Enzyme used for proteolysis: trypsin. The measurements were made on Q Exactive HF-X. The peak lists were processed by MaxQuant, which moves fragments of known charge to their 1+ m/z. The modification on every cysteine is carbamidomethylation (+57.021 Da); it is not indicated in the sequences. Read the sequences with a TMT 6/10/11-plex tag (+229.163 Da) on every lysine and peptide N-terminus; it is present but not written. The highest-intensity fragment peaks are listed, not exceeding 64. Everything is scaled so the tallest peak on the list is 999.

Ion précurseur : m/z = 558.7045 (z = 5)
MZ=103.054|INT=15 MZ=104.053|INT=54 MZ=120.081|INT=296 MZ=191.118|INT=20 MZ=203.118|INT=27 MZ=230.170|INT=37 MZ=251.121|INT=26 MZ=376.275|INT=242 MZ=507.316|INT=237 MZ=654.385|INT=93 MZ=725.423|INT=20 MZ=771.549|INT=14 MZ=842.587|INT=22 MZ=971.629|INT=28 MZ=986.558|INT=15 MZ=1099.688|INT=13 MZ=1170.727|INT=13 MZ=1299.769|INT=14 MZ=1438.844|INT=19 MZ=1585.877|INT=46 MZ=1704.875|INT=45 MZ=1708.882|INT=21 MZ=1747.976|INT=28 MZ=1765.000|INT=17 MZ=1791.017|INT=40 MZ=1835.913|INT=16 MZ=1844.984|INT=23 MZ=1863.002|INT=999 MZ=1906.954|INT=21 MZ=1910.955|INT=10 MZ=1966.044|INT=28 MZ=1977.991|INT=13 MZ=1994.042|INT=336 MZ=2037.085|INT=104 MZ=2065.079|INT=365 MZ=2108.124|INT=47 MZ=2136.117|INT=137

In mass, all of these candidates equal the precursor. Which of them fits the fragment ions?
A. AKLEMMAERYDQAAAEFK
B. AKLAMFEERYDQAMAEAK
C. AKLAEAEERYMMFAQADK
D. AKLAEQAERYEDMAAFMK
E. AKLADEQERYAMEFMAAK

Choice D (AKLAEQAERYEDMAAFMK). Totals of matched b and y ions: 2 for A, 3 for B, 4 for C, 15 for D and 4 for E.

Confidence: very high, 99%
Interpreted peaks: 104.053: immonium M; 120.081: immonium F; 230.170: intact tag; 376.275: y1+; 507.316: y2+; 654.385: y3+; 725.423: y4+; 771.549: b3+; 842.587: b4+; 971.629: b5+; 1099.688: b6+; 1170.727: b7+; 1299.769: b8+; 1438.844: b9-NH3+; 1747.976: b11+; 1844.984: b12-H2O+; 1863.002: b12+; 1966.044: a13+; 1994.042: b13+; 2037.085: a14+; 2065.079: b14+; 2108.124: a15+; 2136.117: b15+